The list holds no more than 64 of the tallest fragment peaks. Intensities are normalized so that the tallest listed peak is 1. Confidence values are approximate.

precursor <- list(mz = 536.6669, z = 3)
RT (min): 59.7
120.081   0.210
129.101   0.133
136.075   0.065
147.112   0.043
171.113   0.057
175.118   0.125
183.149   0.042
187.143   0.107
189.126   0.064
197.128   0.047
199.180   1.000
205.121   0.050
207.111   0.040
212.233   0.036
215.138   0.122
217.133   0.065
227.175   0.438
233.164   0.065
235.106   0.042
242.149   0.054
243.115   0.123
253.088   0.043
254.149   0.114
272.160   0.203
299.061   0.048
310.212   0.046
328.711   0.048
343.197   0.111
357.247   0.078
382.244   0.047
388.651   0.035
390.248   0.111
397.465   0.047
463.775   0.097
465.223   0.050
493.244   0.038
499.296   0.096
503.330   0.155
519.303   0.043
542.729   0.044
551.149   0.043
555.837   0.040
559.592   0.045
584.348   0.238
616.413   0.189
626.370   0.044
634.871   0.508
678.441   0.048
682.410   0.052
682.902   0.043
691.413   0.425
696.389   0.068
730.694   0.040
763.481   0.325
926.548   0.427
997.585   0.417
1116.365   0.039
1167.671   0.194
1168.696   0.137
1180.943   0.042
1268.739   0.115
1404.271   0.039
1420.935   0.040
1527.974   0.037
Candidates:
* LIITGLAYFLLSKR, 0.99
Mods: none
Observed mass: 1606.979 Da
Order taken from the database: S12-K13
Peak identities: 175.12 -> y1 +R, 390.25 -> y3 +SK, 503.33 -> y4 +L, 616.41 -> y5 +L, 763.48 -> y6 +F, 382.24 -> y6 2+, 926.55 -> y7 +Y, 463.78 -> y7 2+, 997.59 -> y8 +A, 499.30 -> y8 2+, 555.84 -> y9 2+ +L, 584.35 -> y10 2+ +G, 1268.74 -> y11 +T, 634.87 -> y11 2+, 691.41 -> y12 2+ +I, 227.18 -> b2 +LI, 682.41 -> y12-H2O 2+, 682.90 -> y12-NH3 2+, 199.18 -> a2, 171.11 -> GL internal, 187.14 -> IT-CO internal, 197.13 -> IT-H2O internal, 207.11 -> AY-CO internal, 215.14 -> IT internal, 235.11 -> AY internal, 242.15 -> GLA internal, 254.15 -> ITG-H2O internal, 272.16 -> ITG internal, 343.20 -> TGLA internal, 120.08 -> Imm-F, 136.08 -> Imm-Y

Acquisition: The sample: run type: standard. Fragmentation method: HCD. Sample: chemically synthesised peptides.